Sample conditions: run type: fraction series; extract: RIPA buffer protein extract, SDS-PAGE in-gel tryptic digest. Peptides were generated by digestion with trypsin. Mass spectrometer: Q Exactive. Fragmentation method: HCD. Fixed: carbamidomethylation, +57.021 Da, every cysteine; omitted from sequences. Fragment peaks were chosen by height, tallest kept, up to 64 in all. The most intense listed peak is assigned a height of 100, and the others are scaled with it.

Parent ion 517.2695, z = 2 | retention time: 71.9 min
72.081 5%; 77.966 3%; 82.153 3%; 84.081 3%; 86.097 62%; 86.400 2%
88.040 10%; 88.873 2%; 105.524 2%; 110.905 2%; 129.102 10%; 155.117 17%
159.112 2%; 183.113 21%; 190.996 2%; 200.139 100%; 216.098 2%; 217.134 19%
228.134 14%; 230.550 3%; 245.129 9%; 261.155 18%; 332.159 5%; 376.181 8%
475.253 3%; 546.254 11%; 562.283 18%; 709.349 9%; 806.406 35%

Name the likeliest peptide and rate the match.
NLPFSVDNK (0.99)

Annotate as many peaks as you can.
72.081 Imm-V, 84.081 Imm-K-NH3, 86.097 Imm-L/I, 88.040 Imm-D, 129.102 y1-H2O, 200.139 a2, 217.134 internal PF-CO, 228.134 b2, 245.129 internal PF, 261.155 y2, 332.159 internal PFS, 376.181 y3, 475.253 y4, 546.254 internal PFSVD, 562.283 y5, 709.349 y6, 806.406 y7

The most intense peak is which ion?
m/z 200.139 corresponds to a2, i.e. the first 2 residues (NL), charge 1+, minus CO.

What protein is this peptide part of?
Cytochrome c oxidase subunit 7C, mitochondrial (H0Z8V3), residues 38 to 46; it is shared, with other genes numbering 1.